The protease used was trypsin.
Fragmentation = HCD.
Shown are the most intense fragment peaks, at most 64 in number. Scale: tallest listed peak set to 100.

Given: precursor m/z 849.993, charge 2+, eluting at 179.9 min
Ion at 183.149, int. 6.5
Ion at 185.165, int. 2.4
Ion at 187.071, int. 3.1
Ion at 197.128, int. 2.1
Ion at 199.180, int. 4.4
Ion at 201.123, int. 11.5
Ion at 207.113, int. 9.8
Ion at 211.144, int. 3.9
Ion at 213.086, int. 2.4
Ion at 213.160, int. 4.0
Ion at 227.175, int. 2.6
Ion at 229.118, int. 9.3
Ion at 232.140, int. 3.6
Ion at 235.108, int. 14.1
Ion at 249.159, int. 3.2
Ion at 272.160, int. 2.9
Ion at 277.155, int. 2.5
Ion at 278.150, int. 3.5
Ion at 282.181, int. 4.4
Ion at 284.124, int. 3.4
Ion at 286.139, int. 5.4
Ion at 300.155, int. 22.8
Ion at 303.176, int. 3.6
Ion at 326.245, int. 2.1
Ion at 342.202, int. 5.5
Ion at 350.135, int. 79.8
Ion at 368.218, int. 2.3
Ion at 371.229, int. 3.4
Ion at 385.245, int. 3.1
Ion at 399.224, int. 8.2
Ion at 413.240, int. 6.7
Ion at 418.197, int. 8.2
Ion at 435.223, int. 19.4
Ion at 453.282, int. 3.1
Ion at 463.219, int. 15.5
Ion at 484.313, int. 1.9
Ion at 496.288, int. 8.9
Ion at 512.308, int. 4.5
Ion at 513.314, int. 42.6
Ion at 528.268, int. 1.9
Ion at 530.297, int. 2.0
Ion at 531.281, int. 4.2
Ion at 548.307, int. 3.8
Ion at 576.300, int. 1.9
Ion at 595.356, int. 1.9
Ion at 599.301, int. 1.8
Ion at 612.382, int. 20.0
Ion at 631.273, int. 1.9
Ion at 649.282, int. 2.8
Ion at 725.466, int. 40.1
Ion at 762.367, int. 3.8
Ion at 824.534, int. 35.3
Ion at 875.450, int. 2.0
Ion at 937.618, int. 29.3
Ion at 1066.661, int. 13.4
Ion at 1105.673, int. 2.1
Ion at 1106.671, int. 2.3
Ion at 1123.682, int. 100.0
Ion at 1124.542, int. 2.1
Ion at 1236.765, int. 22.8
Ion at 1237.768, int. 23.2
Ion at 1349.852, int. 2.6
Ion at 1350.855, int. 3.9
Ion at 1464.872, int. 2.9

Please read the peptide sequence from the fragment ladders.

Precursor m/z 849.993, charge 2+, neutral mass 1697.971 Da.

In the y series, reading runs from the C-terminus and begins at water plus a proton (19.018):
y2 232.140: +213.122 = tentatively G + R, or N + V, order unknown
y3 303.176: +71.036 = A
y5 513.314: +210.138 = tentatively L/I + P, order unknown
y6 612.382: +99.068 = V
y7 725.466: +113.084 = L/I
y8 824.534: +99.068 = V
y9 937.618: +113.084 = L/I
y10 1066.661: +129.043 = E
y11 1123.682: +57.021 = G
y12 1236.765: +113.083 = L/I
y13 1349.852: +113.087 = L/I
y14 1464.872: +115.020 = D
The gap from the last y ion to the whole peptide (MH+) is 234.11, which corresponds to tentatively A + Y, or F + S, or H + P, order unknown

b ladder, starting at 1.007 for a proton, read from the N-terminus:
b2 235.108: +234.101 = tentatively A + Y, or F + S, or H + P, order unknown
b3 350.135: +115.027 = D
b4 463.219: +113.084 = L/I
b5 576.300: +113.081 = L/I
b 762.367: +186.067 = tentatively W, or A + D, or E + G, order unknown
b 875.450: +113.083 = L/I

These singly charged ions give only part of the sequence: [234.101 Da]DLLGELVLV[210.138 Da]A[213.122 Da]. L is written for L/I.

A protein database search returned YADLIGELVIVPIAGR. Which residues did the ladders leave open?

- YA: calculated 234.100, observed 234.101
- PI: calculated 210.137, observed 210.138
- GR: calculated 213.123, observed 213.122
The peptide's calculated mass is 1697.972 Da.

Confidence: 0.99
Annotation:
1123.682	y11
350.135	b3
513.314	y5
725.466	y7
824.534	y8
937.618	y9
1237.768	y12 iso1
300.155	internal ADL
1236.765	y12
612.382	y6
435.223	a4
463.219	b4
235.108	b2
1066.661	y10
201.123	internal DL-CO
207.113	a2
229.118	internal DL
496.288	y5-NH3
399.224	internal DLIG
413.240	internal ADLI
183.149	internal PI-CO
342.202	internal DLI
199.180	internal LI-CO
282.181	internal PIA
213.160	internal LV
1350.855	y13 iso1
211.144	internal PI
548.307	a5
762.367	b7
232.140	y2
303.176	y3
187.071	internal AD
1464.872	y14
227.175	internal LI
1349.852	y13
185.165	internal LV-CO
1106.671	y11-H2O iso1
197.128	internal VP
1105.673	y11-H2O
326.245	internal LVI
875.450	b8
576.300	b5
595.356	y6-NH3